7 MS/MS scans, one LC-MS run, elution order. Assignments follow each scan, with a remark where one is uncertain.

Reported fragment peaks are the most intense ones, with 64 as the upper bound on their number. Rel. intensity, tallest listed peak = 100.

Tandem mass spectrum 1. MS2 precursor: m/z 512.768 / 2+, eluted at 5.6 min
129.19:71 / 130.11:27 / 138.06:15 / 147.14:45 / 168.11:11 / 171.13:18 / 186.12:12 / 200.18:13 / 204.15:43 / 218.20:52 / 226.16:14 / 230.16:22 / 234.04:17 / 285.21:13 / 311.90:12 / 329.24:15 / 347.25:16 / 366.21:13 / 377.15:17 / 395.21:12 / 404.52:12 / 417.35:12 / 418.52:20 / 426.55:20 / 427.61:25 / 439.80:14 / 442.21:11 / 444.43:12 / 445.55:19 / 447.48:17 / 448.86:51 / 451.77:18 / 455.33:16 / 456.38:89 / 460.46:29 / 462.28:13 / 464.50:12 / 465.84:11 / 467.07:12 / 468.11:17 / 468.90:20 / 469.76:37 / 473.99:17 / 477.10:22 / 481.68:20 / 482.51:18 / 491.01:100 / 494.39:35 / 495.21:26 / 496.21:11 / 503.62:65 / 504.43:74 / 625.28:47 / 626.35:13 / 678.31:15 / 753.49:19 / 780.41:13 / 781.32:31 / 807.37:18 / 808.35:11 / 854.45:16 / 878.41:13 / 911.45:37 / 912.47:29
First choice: IGTKYN[Deamidated]EAK, 99%
Calculated mass: 1023.5237 Da | Protein match: Receptor-type tyrosine-protein phosphatase zeta (PTPRZ1, P23471) | Location: 470-478 | Order not shown by the fragments: none
Fragment annotation:
129.19:71 y1-H2O / 130.11:27 unassigned / 138.06:15 unassigned / 147.14:45 y1 / 168.11:11 unassigned / 171.13:18 b2 / 186.12:12 unassigned / 200.18:13 y2-H2O / 204.15:43 unassigned / 218.20:52 y2 / 226.16:14 unassigned / 230.16:22 unassigned / 234.04:17 unassigned / 285.21:13 unassigned / 311.90:12 unassigned / 329.24:15 y3-H2O / 347.25:16 y3 / 366.21:13 unassigned / 377.15:17 unassigned / 395.21:12 unassigned / 404.52:12 unassigned / 417.35:12 unassigned / 418.52:20 unassigned / 426.55:20 unassigned / 427.61:25 unassigned / 439.80:14 unassigned / 442.21:11 unassigned / 444.43:12 unassigned / 445.55:19 unassigned / 447.48:17 unassigned / 448.86:51 unassigned / 451.77:18 unassigned / 455.33:16 unassigned / 456.38:89 y8++ / 460.46:29 unassigned / 462.28:13 y4 / 464.50:12 unassigned / 465.84:11 unassigned / 467.07:12 unassigned / 468.11:17 unassigned / 468.90:20 unassigned / 469.76:37 unassigned / 473.99:17 unassigned / 477.10:22 unassigned / 481.68:20 unassigned / 482.51:18 unassigned / 491.01:100 unassigned / 494.39:35 unassigned / 495.21:26 unassigned / 496.21:11 unassigned / 503.62:65 p-H2O++ / 504.43:74 unassigned / 625.28:47 y5 / 626.35:13 y5 isotope / 678.31:15 b6 / 753.49:19 y6 / 780.41:13 unassigned / 781.32:31 unassigned / 807.37:18 b7 / 808.35:11 b7 isotope / 854.45:16 y7 / 878.41:13 b8 / 911.45:37 y8 / 912.47:29 unassigned

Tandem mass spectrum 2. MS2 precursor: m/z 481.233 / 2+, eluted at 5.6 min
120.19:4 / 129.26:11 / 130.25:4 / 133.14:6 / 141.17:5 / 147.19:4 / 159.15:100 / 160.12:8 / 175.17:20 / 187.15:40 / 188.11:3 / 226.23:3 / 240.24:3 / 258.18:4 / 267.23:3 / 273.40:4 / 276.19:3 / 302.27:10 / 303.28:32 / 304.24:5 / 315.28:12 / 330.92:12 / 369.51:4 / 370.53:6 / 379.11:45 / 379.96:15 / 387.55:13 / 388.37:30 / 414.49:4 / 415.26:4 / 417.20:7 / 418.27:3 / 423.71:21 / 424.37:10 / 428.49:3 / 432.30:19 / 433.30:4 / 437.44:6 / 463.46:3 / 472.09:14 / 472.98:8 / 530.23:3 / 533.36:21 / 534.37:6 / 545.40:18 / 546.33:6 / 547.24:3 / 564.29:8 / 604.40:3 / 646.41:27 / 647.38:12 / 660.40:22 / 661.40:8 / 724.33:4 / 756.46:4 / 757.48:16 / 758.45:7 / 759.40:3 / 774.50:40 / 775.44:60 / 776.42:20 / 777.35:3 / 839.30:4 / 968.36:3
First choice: DADDLQ[Deamidated]KR, 98%
Calculated mass: 960.4512 Da | Protein match: Apolipoprotein E (APOE, P02649) | Location: 169-176 | Order not shown by the fragments: none
Fragment annotation:
120.19:4 unassigned / 129.26:11 unassigned / 130.25:4 unassigned / 133.14:6 unassigned / 141.17:5 unassigned / 147.19:4 unassigned / 159.15:100 a2 / 160.12:8 unassigned / 175.17:20 y1 / 187.15:40 b2 / 188.11:3 unassigned / 226.23:3 unassigned / 240.24:3 unassigned / 258.18:4 unassigned / 267.23:3 unassigned / 273.40:4 y4++ / 276.19:3 unassigned / 302.27:10 b3 / 303.28:32 y2 / 304.24:5 unassigned / 315.28:12 unassigned / 330.92:12 y5++ / 369.51:4 unassigned / 370.53:6 unassigned / 379.11:45 unassigned / 379.96:15 unassigned / 387.55:13 unassigned / 388.37:30 y6++ / 414.49:4 unassigned / 415.26:4 unassigned / 417.20:7 b4 / 418.27:3 unassigned / 423.71:21 y7++ / 424.37:10 unassigned / 428.49:3 unassigned / 432.30:19 y3 / 433.30:4 y3 isotope / 437.44:6 unassigned / 463.46:3 unassigned / 472.09:14 p-H2O++ / 472.98:8 unassigned / 530.23:3 b5 / 533.36:21 unassigned / 534.37:6 unassigned / 545.40:18 y4 / 546.33:6 y4 isotope / 547.24:3 unassigned / 564.29:8 unassigned / 604.40:3 unassigned / 646.41:27 unassigned / 647.38:12 unassigned / 660.40:22 y5 / 661.40:8 y5 isotope / 724.33:4 unassigned / 756.46:4 unassigned / 757.48:16 y6-H2O / 758.45:7 unassigned / 759.40:3 unassigned / 774.50:40 unassigned / 775.44:60 y6 / 776.42:20 y6 isotope / 777.35:3 unassigned / 839.30:4 unassigned / 968.36:3 unassigned

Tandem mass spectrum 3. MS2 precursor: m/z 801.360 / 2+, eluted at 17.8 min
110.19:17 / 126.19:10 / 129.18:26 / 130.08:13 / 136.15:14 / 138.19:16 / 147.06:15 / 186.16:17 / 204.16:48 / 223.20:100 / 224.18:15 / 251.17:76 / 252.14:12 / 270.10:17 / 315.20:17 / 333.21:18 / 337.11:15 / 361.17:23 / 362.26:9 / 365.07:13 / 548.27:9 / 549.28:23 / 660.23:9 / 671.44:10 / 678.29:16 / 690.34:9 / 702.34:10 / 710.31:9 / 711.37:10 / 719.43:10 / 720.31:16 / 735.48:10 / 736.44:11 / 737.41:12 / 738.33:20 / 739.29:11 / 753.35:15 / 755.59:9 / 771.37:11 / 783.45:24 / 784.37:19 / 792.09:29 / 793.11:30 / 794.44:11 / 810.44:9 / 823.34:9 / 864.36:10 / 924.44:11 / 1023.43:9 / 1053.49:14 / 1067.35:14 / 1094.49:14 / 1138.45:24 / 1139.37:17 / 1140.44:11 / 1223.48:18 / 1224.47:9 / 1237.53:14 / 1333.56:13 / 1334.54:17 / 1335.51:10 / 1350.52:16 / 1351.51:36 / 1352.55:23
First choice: HIQETEWQ[Deamidated]SQ[Deamidated]EGK, 99%
Calculated mass: 1600.7005 Da | Protein match: SPARC-like protein 1 (SPARCL1, Q14515) | Location: 287-299 | Order not shown by the fragments: H1-I2, T5-E6, S9-Q10
Fragment annotation:
110.19:17 unassigned / 126.19:10 unassigned / 129.18:26 y1-H2O / 130.08:13 unassigned / 136.15:14 unassigned / 138.19:16 unassigned / 147.06:15 y1 / 186.16:17 y2-H2O / 204.16:48 y2 / 223.20:100 a2 / 224.18:15 unassigned / 251.17:76 b2 / 252.14:12 unassigned / 270.10:17 unassigned / 315.20:17 y3-H2O / 333.21:18 y3 / 337.11:15 unassigned / 361.17:23 b3-H2O / 362.26:9 unassigned / 365.07:13 unassigned / 548.27:9 unassigned / 549.28:23 y5 / 660.23:9 unassigned / 671.44:10 unassigned / 678.29:16 y6 / 690.34:9 unassigned / 702.34:10 unassigned / 710.31:9 a6 / 711.37:10 unassigned / 719.43:10 unassigned / 720.31:16 b6-H2O / 735.48:10 unassigned / 736.44:11 unassigned / 737.41:12 unassigned / 738.33:20 b6 / 739.29:11 b6 isotope / 753.35:15 unassigned / 755.59:9 unassigned / 771.37:11 unassigned / 783.45:24 unassigned / 784.37:19 unassigned / 792.09:29 unassigned / 793.11:30 unassigned / 794.44:11 unassigned / 810.44:9 unassigned / 823.34:9 unassigned / 864.36:10 y7 / 924.44:11 b7 / 1023.43:9 unassigned / 1053.49:14 b8 / 1067.35:14 unassigned / 1094.49:14 y9 / 1138.45:24 unassigned / 1139.37:17 unassigned / 1140.44:11 unassigned / 1223.48:18 y10 / 1224.47:9 y10 isotope / 1237.53:14 unassigned / 1333.56:13 y11-H2O / 1334.54:17 y11-NH3 / 1335.51:10 y11-NH3 isotope / 1350.52:16 unassigned / 1351.51:36 y11 / 1352.55:23 y11 isotope

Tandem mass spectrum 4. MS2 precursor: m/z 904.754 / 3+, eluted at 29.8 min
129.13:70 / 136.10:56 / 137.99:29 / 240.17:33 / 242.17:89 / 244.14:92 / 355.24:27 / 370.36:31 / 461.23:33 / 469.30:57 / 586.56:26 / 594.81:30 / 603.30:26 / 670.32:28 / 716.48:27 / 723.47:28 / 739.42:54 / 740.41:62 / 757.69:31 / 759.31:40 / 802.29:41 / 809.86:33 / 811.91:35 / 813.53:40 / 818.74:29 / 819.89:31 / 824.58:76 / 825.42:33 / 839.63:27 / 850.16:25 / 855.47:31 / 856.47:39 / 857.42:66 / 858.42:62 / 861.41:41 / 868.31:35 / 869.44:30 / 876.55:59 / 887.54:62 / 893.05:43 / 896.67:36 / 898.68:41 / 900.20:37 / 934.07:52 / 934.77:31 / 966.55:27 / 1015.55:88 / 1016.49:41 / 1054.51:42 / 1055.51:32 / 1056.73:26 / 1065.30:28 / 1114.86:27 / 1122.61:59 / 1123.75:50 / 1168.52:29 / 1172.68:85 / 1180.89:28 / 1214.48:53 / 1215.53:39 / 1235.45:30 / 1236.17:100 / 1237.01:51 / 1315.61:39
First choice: IQKVDVYDEGSYTC[Carbamidomethyl]SVQ[Deamidated]TQHEPK, 50% / IQKVDVYDEGSYTC[Carbamidomethyl]SVQTQ[Deamidated]HEPK, 45%
Localization is not certain.
Protein match: Limbic system-associated membrane protein (LSAMP, Q13449) | Location: 98-120
Fragment annotation for the first candidate:
129.13:70 y1-H2O / 136.10:56 immonium Y / 137.99:29 unassigned / 240.17:33 unassigned / 242.17:89 b2 / 244.14:92 y2 / 355.24:27 y3-H2O / 370.36:31 b3 or y6++ / 461.23:33 unassigned / 469.30:57 b4 / 586.56:26 unassigned / 594.81:30 unassigned / 603.30:26 unassigned / 670.32:28 unassigned / 716.48:27 unassigned / 723.47:28 unassigned / 739.42:54 y6 / 740.41:62 unassigned / 757.69:31 unassigned / 759.31:40 unassigned / 802.29:41 unassigned / 809.86:33 unassigned / 811.91:35 y14++ / 813.53:40 unassigned / 818.74:29 unassigned / 819.89:31 unassigned / 824.58:76 y21+++ / 825.42:33 unassigned / 839.63:27 unassigned / 850.16:25 unassigned / 855.47:31 unassigned / 856.47:39 unassigned / 857.42:66 unassigned / 858.42:62 unassigned / 861.41:41 unassigned / 868.31:35 y7 / 869.44:30 unassigned / 876.55:59 y15++ / 887.54:62 unassigned / 893.05:43 unassigned / 896.67:36 unassigned / 898.68:41 unassigned / 900.20:37 unassigned / 934.07:52 y16++ / 934.77:31 unassigned / 966.55:27 unassigned / 1015.55:88 y17++ / 1016.49:41 unassigned / 1054.51:42 y9 / 1055.51:32 y9 isotope / 1056.73:26 unassigned / 1065.30:28 y18++ / 1114.86:27 unassigned / 1122.61:59 y19++ / 1123.75:50 unassigned / 1168.52:29 unassigned / 1172.68:85 unassigned / 1180.89:28 unassigned / 1214.48:53 y10 / 1215.53:39 y10 isotope / 1235.45:30 unassigned / 1236.17:100 y21++ / 1237.01:51 unassigned / 1315.61:39 y11

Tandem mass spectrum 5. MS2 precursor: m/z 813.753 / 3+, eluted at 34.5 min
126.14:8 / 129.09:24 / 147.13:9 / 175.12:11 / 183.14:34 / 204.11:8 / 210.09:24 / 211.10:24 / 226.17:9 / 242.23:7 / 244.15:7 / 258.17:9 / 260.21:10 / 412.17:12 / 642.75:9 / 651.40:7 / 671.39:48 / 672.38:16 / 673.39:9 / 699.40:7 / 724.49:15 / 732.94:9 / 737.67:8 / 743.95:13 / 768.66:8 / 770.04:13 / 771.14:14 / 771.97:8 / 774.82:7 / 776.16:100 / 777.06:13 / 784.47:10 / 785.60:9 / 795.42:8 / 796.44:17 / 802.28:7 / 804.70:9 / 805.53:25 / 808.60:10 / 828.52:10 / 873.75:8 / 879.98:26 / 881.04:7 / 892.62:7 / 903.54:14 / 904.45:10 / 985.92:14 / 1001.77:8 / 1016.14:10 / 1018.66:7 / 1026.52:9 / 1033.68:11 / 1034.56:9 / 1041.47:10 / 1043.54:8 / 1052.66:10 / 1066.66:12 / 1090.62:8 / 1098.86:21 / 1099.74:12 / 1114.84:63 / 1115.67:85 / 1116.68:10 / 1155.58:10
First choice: LPPTTTC[Carbamidomethyl]Q[Deamidated]QQKEELLPAQDIK, 45% / LPPTTTC[Carbamidomethyl]QQQ[Deamidated]KEELLPAQDIK, 25% / LPPTTTC[Carbamidomethyl]QQ[Deamidated]QKEELLPAQDIK, 25%
Localization is not certain.
Protein match: Complement factor B (CFB, P00751) | Location: 609-629
Fragment annotation for the first candidate:
126.14:8 unassigned / 129.09:24 y1-H2O / 147.13:9 y1 / 175.12:11 unassigned / 183.14:34 a2 / 204.11:8 unassigned / 210.09:24 unassigned / 211.10:24 unassigned / 226.17:9 unassigned / 242.23:7 y2-H2O / 244.15:7 unassigned / 258.17:9 unassigned / 260.21:10 y2 / 412.17:12 unassigned / 642.75:9 b11++ or y11++ / 651.40:7 unassigned / 671.39:48 y6 / 672.38:16 y6 isotope / 673.39:9 unassigned / 699.40:7 unassigned / 724.49:15 unassigned / 732.94:9 unassigned / 737.67:8 unassigned / 743.95:13 y19+++ / 768.66:8 unassigned / 770.04:13 unassigned / 771.14:14 unassigned / 771.97:8 unassigned / 774.82:7 unassigned / 776.16:100 y20+++ / 777.06:13 unassigned / 784.47:10 y7 / 785.60:9 unassigned / 795.42:8 unassigned / 796.44:17 unassigned / 802.28:7 unassigned / 804.70:9 unassigned / 805.53:25 unassigned / 808.60:10 unassigned / 828.52:10 b14++ / 873.75:8 unassigned / 879.98:26 unassigned / 881.04:7 unassigned / 892.62:7 unassigned / 903.54:14 unassigned / 904.45:10 unassigned / 985.92:14 unassigned / 1001.77:8 unassigned / 1016.14:10 y17++ / 1018.66:7 unassigned / 1026.52:9 y9 / 1033.68:11 unassigned / 1034.56:9 unassigned / 1041.47:10 unassigned / 1043.54:8 unassigned / 1052.66:10 unassigned / 1066.66:12 y18++ / 1090.62:8 b19++ / 1098.86:21 unassigned / 1099.74:12 unassigned / 1114.84:63 y19++ / 1115.67:85 unassigned / 1116.68:10 unassigned / 1155.58:10 y10

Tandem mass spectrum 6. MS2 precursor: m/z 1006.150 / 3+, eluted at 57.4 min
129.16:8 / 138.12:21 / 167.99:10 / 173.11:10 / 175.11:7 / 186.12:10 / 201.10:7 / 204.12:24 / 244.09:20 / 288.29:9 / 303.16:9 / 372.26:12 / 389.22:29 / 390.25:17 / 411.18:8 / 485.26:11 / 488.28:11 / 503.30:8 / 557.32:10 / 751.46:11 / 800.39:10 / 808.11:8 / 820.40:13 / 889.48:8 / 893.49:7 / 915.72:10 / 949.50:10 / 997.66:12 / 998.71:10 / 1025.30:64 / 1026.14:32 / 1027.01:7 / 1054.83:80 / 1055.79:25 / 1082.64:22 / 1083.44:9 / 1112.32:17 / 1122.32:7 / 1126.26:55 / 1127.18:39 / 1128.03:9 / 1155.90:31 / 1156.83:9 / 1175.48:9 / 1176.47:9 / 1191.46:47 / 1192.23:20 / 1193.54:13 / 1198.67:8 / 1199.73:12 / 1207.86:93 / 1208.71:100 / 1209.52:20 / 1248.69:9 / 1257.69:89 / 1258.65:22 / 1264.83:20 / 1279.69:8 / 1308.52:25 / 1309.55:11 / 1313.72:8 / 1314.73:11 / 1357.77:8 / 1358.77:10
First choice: SSQSLVYSDGNTYLNWFQQRPGQ[Deamidated]SPR, 35% / SSQSLVYSDGNTYLNWFQQ[Deamidated]RPGQSPR, 15% / SSQSLVYSDGNTYLNWFQ[Deamidated]QRPGQSPR, 15% / SSQSLVYSDGNTYLN[Deamidated]WFQQRPGQSPR, 5% / anything else, 30%
Localization is not certain.
Fragment annotation for the first candidate:
129.16:8 unassigned / 138.12:21 unassigned / 167.99:10 unassigned / 173.11:10 unassigned / 175.11:7 unassigned / 186.12:10 unassigned / 201.10:7 unassigned / 204.12:24 unassigned / 244.09:20 unassigned / 288.29:9 unassigned / 303.16:9 b3 / 372.26:12 b4-H2O / 389.22:29 unassigned / 390.25:17 unassigned / 411.18:8 unassigned / 485.26:11 b5-H2O / 488.28:11 y4 / 503.30:8 b5 / 557.32:10 unassigned / 751.46:11 y12++ or y19+++ / 800.39:10 unassigned / 808.11:8 y13++ / 820.40:13 unassigned / 889.48:8 y14++ / 893.49:7 unassigned / 915.72:10 unassigned / 949.50:10 b9-H2O / 997.66:12 unassigned / 998.71:10 unassigned / 1025.30:64 y17++ / 1026.14:32 unassigned / 1027.01:7 unassigned / 1054.83:80 y9 / 1055.79:25 y9 isotope / 1082.64:22 unassigned / 1083.44:9 unassigned / 1112.32:17 unassigned / 1122.32:7 unassigned / 1126.26:55 y19++ / 1127.18:39 unassigned / 1128.03:9 unassigned / 1155.90:31 unassigned / 1156.83:9 unassigned / 1175.48:9 unassigned / 1176.47:9 unassigned / 1191.46:47 unassigned / 1192.23:20 unassigned / 1193.54:13 unassigned / 1198.67:8 unassigned / 1199.73:12 unassigned / 1207.86:93 y20++ / 1208.71:100 unassigned / 1209.52:20 unassigned / 1248.69:9 y21-H2O++ / 1257.69:89 y21++ / 1258.65:22 unassigned / 1264.83:20 unassigned / 1279.69:8 unassigned / 1308.52:25 unassigned / 1309.55:11 unassigned / 1313.72:8 unassigned / 1314.73:11 unassigned / 1357.77:8 y23++ / 1358.77:10 unassigned

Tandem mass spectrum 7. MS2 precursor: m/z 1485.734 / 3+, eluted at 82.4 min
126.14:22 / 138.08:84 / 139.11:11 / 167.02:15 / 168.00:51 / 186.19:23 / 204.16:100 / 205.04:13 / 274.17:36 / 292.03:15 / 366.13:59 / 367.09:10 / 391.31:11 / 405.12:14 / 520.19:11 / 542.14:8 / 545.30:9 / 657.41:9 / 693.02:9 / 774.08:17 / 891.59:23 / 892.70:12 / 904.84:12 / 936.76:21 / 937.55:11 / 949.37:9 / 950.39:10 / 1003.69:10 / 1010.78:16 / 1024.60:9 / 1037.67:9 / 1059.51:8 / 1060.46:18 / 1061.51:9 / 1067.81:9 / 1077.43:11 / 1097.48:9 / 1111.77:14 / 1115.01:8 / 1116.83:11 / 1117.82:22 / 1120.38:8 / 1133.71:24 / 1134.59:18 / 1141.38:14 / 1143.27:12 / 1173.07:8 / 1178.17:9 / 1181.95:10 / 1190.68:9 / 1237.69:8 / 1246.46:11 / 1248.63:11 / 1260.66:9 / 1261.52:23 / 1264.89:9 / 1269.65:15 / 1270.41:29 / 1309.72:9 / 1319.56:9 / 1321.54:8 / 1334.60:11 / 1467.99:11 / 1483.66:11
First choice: AGFEWNEDGAGTTPSPGLQPAHLTFPLDYHLN[Deamidated]QPFIFVLR picked at isotope +1, 40% / AGFEWNEDGAGTTPSPGLQ[Deamidated]PAHLTFPLDYHLNQPFIFVLR picked at isotope +1, 40% / anything else, 20%
Protein match: Pigment epithelium-derived factor (SERPINF1, P36955) | Location: 360-399
Fragment annotation for the first candidate:
126.14:22 unassigned / 138.08:84 unassigned / 139.11:11 unassigned / 167.02:15 unassigned / 168.00:51 unassigned / 186.19:23 unassigned / 204.16:100 unassigned / 205.04:13 unassigned / 274.17:36 unassigned / 292.03:15 unassigned / 366.13:59 unassigned / 367.09:10 unassigned / 391.31:11 unassigned / 405.12:14 b4 / 520.19:11 unassigned / 542.14:8 unassigned / 545.30:9 unassigned / 657.41:9 unassigned / 693.02:9 y11++ / 774.08:17 unassigned / 891.59:23 y7 / 892.70:12 y7 isotope / 904.84:12 unassigned / 936.76:21 unassigned / 937.55:11 unassigned / 949.37:9 b8 / 950.39:10 unassigned / 1003.69:10 unassigned / 1010.78:16 y16++ / 1024.60:9 unassigned / 1037.67:9 unassigned / 1059.51:8 b10-H2O / 1060.46:18 b10-NH3 / 1061.51:9 b10-NH3 isotope / 1067.81:9 unassigned / 1077.43:11 b10 / 1097.48:9 unassigned / 1111.77:14 unassigned / 1115.01:8 unassigned / 1116.83:11 unassigned / 1117.82:22 y18++ / 1120.38:8 unassigned / 1133.71:24 unassigned / 1134.59:18 unassigned / 1141.38:14 unassigned / 1143.27:12 unassigned / 1173.07:8 unassigned / 1178.17:9 unassigned / 1181.95:10 unassigned / 1190.68:9 unassigned / 1237.69:8 unassigned / 1246.46:11 unassigned / 1248.63:11 unassigned / 1260.66:9 unassigned / 1261.52:23 unassigned / 1264.89:9 unassigned / 1269.65:15 unassigned / 1270.41:29 y21++ / 1309.72:9 unassigned / 1319.56:9 b13-NH3 / 1321.54:8 unassigned / 1334.60:11 y22++ / 1467.99:11 y25++ / 1483.66:11 unassigned

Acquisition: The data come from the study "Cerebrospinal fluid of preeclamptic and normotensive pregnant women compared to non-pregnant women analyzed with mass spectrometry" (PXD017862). Source organism: Homo sapiens. The study asks whether pregnancy-related proteins in cerebrospinal fluid are associated with preeclampsia. CSF collected at spinal anesthesia from preeclamptic women, normotensive pregnant women and non-pregnant women was compared by label-free proteomics. CSF (1 mL) taken before anesthetic administration, centrifuged within one hour, stored at -80 °C; label-free LC-MS/MS on an Orbitrap Fusion Lumos. Experimental condition: material: cerebrospinal fluid; clinical group: non-pregnant. Proteins were subjected to digestion with trypsin. Note that the data were acquired on Orbitrap Fusion Lumos with HCD fragmentation. Fragment masses are of low resolution, good to about 0.5 m/z.